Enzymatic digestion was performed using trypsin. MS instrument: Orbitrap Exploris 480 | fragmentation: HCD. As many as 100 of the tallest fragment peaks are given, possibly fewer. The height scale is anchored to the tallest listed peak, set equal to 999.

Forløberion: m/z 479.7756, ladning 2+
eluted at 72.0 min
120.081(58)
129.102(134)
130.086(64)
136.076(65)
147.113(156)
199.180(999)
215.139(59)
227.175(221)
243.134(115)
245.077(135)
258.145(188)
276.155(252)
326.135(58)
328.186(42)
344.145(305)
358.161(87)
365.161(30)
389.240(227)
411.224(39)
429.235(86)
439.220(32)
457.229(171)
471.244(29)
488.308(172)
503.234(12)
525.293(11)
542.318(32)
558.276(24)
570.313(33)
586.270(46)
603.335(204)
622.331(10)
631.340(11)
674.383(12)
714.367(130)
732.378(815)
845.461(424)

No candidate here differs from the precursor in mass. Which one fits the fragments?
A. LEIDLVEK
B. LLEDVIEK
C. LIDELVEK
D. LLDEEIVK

The answer is B.

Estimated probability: 99%
Ions assigned: y1 +K 147.113, y2 +E 276.155, y3 +I 389.240, y4 +V 488.308, y5 +D 603.335, y6 +E 732.378, y7 +L 845.461, b2 +LL 227.175, b4 +ED 471.244, b5 +V 570.313, y1-H2O 129.102, y1-NH3 130.086, y2-H2O 258.145, y6-H2O 714.367, a2 199.180, a5 542.318, internal-LE-CO 215.139, internal-LE 243.134, internal-ED 245.077, internal-EDV-H2O 326.135, internal-DVI 328.186, internal-EDV 344.145, internal-LED 358.161, internal-LEDV 457.229